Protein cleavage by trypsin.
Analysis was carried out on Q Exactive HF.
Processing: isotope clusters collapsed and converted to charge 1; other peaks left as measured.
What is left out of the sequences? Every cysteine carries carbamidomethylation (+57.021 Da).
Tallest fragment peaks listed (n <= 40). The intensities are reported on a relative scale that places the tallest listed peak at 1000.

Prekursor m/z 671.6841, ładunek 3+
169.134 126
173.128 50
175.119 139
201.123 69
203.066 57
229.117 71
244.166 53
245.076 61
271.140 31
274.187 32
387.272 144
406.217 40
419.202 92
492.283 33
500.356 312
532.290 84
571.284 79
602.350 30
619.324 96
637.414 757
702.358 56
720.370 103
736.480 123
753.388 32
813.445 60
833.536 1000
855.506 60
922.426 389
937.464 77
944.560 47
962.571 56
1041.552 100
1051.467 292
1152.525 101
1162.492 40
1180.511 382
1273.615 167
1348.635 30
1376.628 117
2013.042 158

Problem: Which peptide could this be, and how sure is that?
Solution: RFDLSTSDEEPVHLIVR [0.99]

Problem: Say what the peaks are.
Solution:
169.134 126 [unassigned]
173.128 50 [int LS-CO]
175.119 139 [y1]
201.123 69 [int LS]
203.066 57 [int SD]
229.117 71 [int DL]
244.166 53 [unassigned]
245.076 61 [int DE]
271.140 31 [unassigned]
274.187 32 [y2]
387.272 144 [y3]
406.217 40 [unassigned]
419.202 92 [b3]
492.283 33 [unassigned]
500.356 312 [y4]
532.290 84 [b4]
571.284 79 [unassigned]
602.350 30 [unassigned]
619.324 96 [b5]
637.414 757 [y5]
702.358 56 [b6-H2O]
720.370 103 [b6]
736.480 123 [y6]
753.388 32 [unassigned]
813.445 60 [unassigned]
833.536 1000 [y7]
855.506 60 [unassigned]
922.426 389 [b8]
937.464 77 [unassigned]
944.560 47 [y8-H2O]
962.571 56 [y8]
1041.552 100 [unassigned]
1051.467 292 [b9]
1152.525 101 [unassigned]
1162.492 40 [b10-H2O]
1180.511 382 [b10]
1273.615 167 [unassigned]
1348.635 30 [a12]
1376.628 117 [b12]
2013.042 158 [p]

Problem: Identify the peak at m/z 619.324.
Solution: The peak at m/z 619.324 belongs to b5, i.e. the first 5 residues (RFDLS), charge 1+.

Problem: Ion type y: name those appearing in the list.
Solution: y1, y2, y3, y4, y5, y6, y7 and y8.